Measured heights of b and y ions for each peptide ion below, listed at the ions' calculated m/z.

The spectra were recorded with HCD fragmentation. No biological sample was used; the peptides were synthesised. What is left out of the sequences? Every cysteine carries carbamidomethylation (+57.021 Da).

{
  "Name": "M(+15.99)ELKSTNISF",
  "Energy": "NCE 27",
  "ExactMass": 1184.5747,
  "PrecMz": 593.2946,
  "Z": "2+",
  "mass_to_charge": [166.086,253.118,277.085,366.202,390.169,410.697,467.239,510.755,518.264,605.296,706.344,796.420,820.387,909.504,933.471,1020.503,1038.547],
  "y": [43.0,100.0,11.0,2.0,14.0,22.0,19.0,31.0,3.0,3.0,4.0,6.0,72.0,7.0,52.0,12.0,2.0],
  "ann": ["y1","y2","b2","y3","b3","b7(2+)","b8(2+)","b9(2+)","b4","b5","b6","y7","b7","y8","b8","b9","y9"]
}

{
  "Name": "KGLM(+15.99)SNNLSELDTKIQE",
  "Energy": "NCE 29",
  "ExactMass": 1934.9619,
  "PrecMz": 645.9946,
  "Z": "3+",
  "mass_to_charge": [148.060,276.119,367.190,381.184,389.203,423.732,437.726,446.243,481.242,517.298,533.275,545.763,618.346,647.318,733.373,761.361,830.932,846.457,874.445,894.962,904.441,961.477,975.499,1062.531,1090.520],
  "y": [29.0,8.0,4.0,32.0,3.0,9.0,19.0,10.0,10.0,11.0,3.0,4.0,26.0,7.0,54.0,100.0,5.0,34.0,23.0,6.0,5.0,11.0,18.0,23.0,21.0],
  "ann": ["y1","y2","y6(2+)","b7(2+)","y3","y7(2+)","b8(2+)","b4","b9(2+)","y4","b5","b10(2+)","y5","b6","y6","b7","b15(2+)","y7","b8","b16(2+)","y16(2+)","b9","y8","y9","b10"]
}

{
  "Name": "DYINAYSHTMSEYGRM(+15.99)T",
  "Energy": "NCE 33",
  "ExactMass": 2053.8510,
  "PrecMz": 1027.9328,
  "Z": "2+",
  "mass_to_charge": [267.101,279.098,392.182,480.223,506.225,577.262,614.758,643.287,739.806,740.325,772.329,775.324,827.357,832.346,859.361,888.888,894.886,964.416,990.402,1065.464,1091.450,1196.504,1228.509,1315.541,1478.604],
  "y": [4.0,100.0,36.0,12.0,24.0,63.0,10.0,21.0,5.0,9.0,5.0,11.0,5.0,21.0,19.0,12.0,9.0,7.0,25.0,10.0,40.0,5.0,17.0,26.0,8.0],
  "ann": ["y2","b2","b3","y4","b4","b5","y10(2+)","y5","y12(2+)","b6","y6","y13(2+)","b7","y14(2+)","y7","y15(2+)","b15(2+)","b8","y8","b9","y9","b10","y10","y11","y12"]
}

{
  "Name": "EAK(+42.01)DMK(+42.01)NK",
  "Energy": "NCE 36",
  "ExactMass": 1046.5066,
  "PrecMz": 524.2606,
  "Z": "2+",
  "mass_to_charge": [147.113,201.087,261.156,371.193,424.221,431.261,562.302,677.329,847.434,918.471],
  "y": [20.0,4.0,62.0,9.0,16.0,49.0,47.0,100.0,17.0,5.0],
  "ann": ["y1","b2","y2","b3","y6(2+)","y3","y4","y5","y6","y7"]
}

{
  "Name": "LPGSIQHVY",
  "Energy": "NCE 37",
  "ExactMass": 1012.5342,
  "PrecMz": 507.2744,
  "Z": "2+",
  "mass_to_charge": [182.081,211.144,268.166,281.150,355.198,367.203,418.208,450.732,468.282,546.267,596.340,659.351,733.399,746.383,803.405,900.457],
  "y": [39.2,19.6,3.9,37.3,27.4,17.7,90.2,98.0,3.9,19.6,25.5,9.8,25.5,19.6,100.0,37.3],
  "ann": ["y1","b2","b3","y2","b4","b7(2+)","y3","y8(2+)","b5","y4","b6","y5","b7","y6","y7","y8"]
}

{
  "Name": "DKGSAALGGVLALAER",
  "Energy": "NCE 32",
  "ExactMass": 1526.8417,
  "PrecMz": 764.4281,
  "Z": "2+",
  "mass_to_charge": [175.119,244.129,301.151,304.162,375.199,388.183,459.220,488.283,530.257,559.320,643.341,672.404,700.362,706.915,757.384,771.472,828.494,856.452,885.515,969.536,998.599,1069.636,1140.674,1153.658,1227.706,1284.727],
  "y": [14.0,12.0,11.0,3.0,8.0,7.0,10.0,7.0,15.0,11.0,17.0,13.0,4.0,11.0,3.0,3.0,24.0,4.0,100.0,3.0,56.0,44.0,23.0,2.0,15.0,43.0],
  "ann": ["y1","b2","b3","y2","y3","b4","b5","y4","b6","y5","b7","y6","b8","y15(2+)","b9","y7","y8","b10","y9","b11","y10","y11","y12","b13","y13","y14"]
}

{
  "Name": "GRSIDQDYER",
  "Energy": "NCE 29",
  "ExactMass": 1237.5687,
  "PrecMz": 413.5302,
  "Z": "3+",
  "mass_to_charge": [175.119,234.116,265.140,301.162,304.162,414.246,467.225,529.273,582.252,657.331,710.310,772.358],
  "y": [66.0,8.0,20.0,33.0,60.0,29.0,100.0,67.0,78.0,15.0,10.0,22.0],
  "ann": ["y1","y3(2+)","b5(2+)","b3","y2","b4","y3","b5","y4","b6","y5","b7"]
}

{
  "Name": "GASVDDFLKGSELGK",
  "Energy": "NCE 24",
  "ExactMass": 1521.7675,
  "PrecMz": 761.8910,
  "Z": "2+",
  "mass_to_charge": [129.066,147.113,204.134,216.098,315.166,317.218,430.193,446.261,489.785,533.293,545.220,547.298,590.314,603.786,604.812,654.346,660.328,692.289,697.862,718.409,733.380,805.373,831.493,933.468,978.562,990.489,1077.521,1093.589,1206.564,1208.616,1307.684,1319.648,1376.669],
  "y": [6.0,20.0,57.0,26.0,12.0,40.0,13.0,9.0,3.0,9.0,16.0,18.0,70.0,1.0,27.0,42.0,2.0,14.0,100.0,57.0,11.0,21.0,33.0,10.0,31.0,5.0,5.0,31.0,23.0,60.0,8.0,26.0,14.0],
  "ann": ["b2","y1","y2","b3","b4","y3","b5","y4","y9(2+)","y5","b6","y10(2+)","y6","b12(2+)","y11(2+)","y12(2+)","b13(2+)","b7","y13(2+)","y7","y14(2+)","b8","y8","b9","y9","b10","b11","y10","b12","y11","y12","b13","b14"]
}